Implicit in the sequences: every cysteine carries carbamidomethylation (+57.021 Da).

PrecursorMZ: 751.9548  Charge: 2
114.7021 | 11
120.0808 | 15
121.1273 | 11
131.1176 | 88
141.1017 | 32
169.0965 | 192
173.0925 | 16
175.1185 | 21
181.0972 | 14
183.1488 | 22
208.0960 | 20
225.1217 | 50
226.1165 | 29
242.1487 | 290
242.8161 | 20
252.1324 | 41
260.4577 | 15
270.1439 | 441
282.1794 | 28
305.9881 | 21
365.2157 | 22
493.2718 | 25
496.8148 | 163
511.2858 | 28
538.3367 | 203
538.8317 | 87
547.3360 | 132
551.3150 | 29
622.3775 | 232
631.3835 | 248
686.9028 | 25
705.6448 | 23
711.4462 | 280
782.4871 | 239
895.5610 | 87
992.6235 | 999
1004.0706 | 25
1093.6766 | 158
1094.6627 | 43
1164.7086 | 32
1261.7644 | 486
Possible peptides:
* LQPATPIAPQVVIR 0.99
Mods: none
Chemical formula: C69H119N19O18
Explained intensity: 89%
From protein: Alpha-protein kinase 1 (ALPK1, Q96QP1)
Position in protein: 137-150
Protein's organism: Homo sapiens
Neutral mass: 1501.895 Da
Residues whose order the peaks leave open: L1-Q2, P6-I7, P9-I13
Fragment annotation:
141.1017,int PA-CO
169.0965,int PA
173.0925,int AT
175.1185,y1+
225.1217,b2-NH3+
226.1165,int QP
242.1487,b2+
252.1324,int PAT-H2O
270.1439,int PAT
282.1794,int PIA
493.2718,b5-H2O+
496.8148,y9++
511.2858,b5+
538.3367,y10-H2O++
547.3360,y10++
551.3150,int PATPIA
622.3775,y12-H2O++
631.3835,y12++
686.9028,y13-NH3++
711.4462,y6+
782.4871,y7+
992.6235,y9+
1093.6766,y10+
1164.7086,y11+
1261.7644,y12+

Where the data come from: Origin (species): Homo sapiens. Protease: trypsin. Fragmentation = HCD.